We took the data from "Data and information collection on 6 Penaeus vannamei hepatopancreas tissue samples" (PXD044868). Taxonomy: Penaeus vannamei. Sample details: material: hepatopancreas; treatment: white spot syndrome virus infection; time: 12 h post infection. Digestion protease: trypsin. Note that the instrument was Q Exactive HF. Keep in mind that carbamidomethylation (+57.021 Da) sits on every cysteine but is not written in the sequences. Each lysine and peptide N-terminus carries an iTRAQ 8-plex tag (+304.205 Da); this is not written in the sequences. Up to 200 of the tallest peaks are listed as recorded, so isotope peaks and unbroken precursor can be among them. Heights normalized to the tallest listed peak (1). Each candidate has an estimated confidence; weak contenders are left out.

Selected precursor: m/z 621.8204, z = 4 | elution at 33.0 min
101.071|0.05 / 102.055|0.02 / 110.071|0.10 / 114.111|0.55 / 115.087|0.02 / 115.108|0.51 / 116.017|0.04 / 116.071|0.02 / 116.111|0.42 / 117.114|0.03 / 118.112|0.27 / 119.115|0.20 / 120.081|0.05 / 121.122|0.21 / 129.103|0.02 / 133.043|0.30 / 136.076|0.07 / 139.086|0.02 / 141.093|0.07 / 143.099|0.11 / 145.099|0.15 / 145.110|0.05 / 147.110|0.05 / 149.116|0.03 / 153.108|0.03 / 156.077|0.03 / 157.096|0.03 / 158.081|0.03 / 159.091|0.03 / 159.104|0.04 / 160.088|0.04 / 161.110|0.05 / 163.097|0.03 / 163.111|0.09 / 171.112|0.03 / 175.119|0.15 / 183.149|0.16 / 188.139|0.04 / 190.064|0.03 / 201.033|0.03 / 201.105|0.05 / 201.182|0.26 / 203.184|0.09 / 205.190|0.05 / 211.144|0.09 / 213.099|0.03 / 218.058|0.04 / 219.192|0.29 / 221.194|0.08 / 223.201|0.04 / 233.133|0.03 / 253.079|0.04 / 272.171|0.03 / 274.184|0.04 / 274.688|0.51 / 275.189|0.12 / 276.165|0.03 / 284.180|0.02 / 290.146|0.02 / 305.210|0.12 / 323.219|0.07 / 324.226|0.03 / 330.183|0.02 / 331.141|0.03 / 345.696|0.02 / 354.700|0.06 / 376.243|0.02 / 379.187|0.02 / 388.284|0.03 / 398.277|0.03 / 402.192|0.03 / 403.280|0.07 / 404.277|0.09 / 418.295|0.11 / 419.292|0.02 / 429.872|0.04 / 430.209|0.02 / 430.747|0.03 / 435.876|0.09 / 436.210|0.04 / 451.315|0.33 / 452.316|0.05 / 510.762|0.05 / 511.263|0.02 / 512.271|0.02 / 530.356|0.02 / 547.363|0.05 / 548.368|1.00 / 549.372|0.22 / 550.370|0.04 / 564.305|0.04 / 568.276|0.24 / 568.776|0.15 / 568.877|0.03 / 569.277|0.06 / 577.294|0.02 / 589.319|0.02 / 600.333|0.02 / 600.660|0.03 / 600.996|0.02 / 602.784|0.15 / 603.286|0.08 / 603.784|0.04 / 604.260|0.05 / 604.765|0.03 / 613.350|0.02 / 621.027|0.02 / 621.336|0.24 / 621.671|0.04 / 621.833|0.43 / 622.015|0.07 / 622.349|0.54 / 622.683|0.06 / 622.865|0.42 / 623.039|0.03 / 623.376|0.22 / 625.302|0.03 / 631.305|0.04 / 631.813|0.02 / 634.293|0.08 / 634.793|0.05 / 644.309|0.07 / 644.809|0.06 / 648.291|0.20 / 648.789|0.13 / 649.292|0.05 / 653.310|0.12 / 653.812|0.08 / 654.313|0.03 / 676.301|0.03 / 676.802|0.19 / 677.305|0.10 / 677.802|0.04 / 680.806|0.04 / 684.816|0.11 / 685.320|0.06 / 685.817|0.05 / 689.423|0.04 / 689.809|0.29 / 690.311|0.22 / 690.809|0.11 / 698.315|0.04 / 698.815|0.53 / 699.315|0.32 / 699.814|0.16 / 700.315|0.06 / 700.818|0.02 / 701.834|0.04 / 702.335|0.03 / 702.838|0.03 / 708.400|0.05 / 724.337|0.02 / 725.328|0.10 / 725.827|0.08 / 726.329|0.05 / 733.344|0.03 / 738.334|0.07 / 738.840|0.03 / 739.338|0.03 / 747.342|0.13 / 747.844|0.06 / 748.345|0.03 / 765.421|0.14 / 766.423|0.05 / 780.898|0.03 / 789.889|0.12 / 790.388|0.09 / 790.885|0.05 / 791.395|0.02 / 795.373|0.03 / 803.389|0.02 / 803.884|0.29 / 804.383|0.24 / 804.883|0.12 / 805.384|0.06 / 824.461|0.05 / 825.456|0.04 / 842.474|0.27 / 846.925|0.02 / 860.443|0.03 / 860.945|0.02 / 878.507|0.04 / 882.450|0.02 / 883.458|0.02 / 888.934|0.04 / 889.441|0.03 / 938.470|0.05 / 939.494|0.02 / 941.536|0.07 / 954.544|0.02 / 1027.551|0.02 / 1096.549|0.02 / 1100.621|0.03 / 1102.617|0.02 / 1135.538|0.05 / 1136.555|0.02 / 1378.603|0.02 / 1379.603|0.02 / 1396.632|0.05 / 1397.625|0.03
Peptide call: IRDGNCDCTPLLGCPK
Probability: 0.99
Elemental formula: C89[13C]14H174N30[15N]2O32S3 | Calculated monoisotopic mass: 2483.2544 Da | Mass error: -0.8 ppm | Explained intensity: 54% | Bonds covered: 13 of 15 | Organism: Penaeus vannamei | Observed mass: 2483.252 Da | Order not fixed by the main ion series: R2-D3, G4-N5
Matched peaks:
114.11 → reporter
115.11 → reporter
116.11 → reporter
117.11 → reporter
118.11 → reporter
119.12 → reporter
121.12 → reporter
133.04 → immonium C(cam)
171.11 → internal LG
183.15 → internal PL-CO
190.06 → internal GC-CO
211.14 → internal PL
218.06 → internal GC
274.69 → y2(2+)
275.19 → y2(2+) iso1
305.21 → tag ion
324.23 → internal PLL
331.14 → internal LGC
354.70 → y3(2+)
418.30 → b1
430.75 → b5(2+)
451.32 → y1
452.32 → y1 iso1
510.76 → b6(2+)
511.26 → b6(2+) iso1
530.36 → y2-H2O
548.37 → y2
549.37 → y2 iso1
568.28 → b7(2+)
568.78 → b7(2+) iso1
569.28 → b7(2+) iso2
648.29 → b8(2+)
648.79 → b8(2+) iso1
649.29 → b8(2+) iso2
689.42 → b3
689.81 → b9-H2O(2+)
690.31 → b9-H2O(2+) iso1
690.81 → b9-H2O(2+) iso2
698.82 → b9(2+)
699.32 → b9(2+) iso1
699.81 → b9(2+) iso2
700.32 → b9(2+) iso3
708.40 → y3
738.33 → b10-H2O(2+)
738.84 → b10-H2O(2+) iso1
739.34 → b10-H2O(2+) iso2
747.34 → b10(2+)
747.84 → b10(2+) iso1
748.35 → b10(2+) iso2
765.42 → y4
766.42 → y4 iso1
795.37 → b11-NH3(2+)
803.88 → b11(2+)
804.38 → b11(2+) iso1
804.88 → b11(2+) iso2
805.38 → b11(2+) iso3
842.47 → b5-H2O
878.51 → y5
888.93 → b13(2+)
889.44 → b13(2+) iso1
1135.54 → b7
1378.60 → b9-H2O
1379.60 → b9-NH3
1396.63 → b9
1397.63 → b9 iso1